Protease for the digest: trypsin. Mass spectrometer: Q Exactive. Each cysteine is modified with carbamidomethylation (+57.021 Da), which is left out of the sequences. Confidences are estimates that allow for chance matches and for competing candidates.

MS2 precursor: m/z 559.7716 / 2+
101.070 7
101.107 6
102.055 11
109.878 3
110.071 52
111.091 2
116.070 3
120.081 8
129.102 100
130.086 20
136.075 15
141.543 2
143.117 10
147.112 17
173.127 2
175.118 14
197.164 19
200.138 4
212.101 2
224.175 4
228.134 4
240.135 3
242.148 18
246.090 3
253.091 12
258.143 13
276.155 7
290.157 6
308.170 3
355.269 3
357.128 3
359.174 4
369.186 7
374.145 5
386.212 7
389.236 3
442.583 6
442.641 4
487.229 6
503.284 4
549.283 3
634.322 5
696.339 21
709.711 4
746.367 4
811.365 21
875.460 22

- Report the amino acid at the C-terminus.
  Arginine (R).

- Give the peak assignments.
  y1 +R = 175.118; y3 +PN = 386.212; y4 +Y = 549.283; y5 +F = 696.339; y6 +D = 811.365; b3 +GIH = 308.170; b4 2+ +D = 212.101; y3-NH3 = 369.186; b3-H2O = 290.157; a2 = 143.117; immonium H = 110.071; immonium F = 120.081; immonium Y = 136.075

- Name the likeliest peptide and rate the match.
  GIHDFYPNR, near certain
Probable co-eluting peptide: KILQMNIEK (2+), giving y1 = 147.112; y2 = 276.155; b3 = 355.269; y3 = 389.236; y5 = 634.322; y7 = 875.460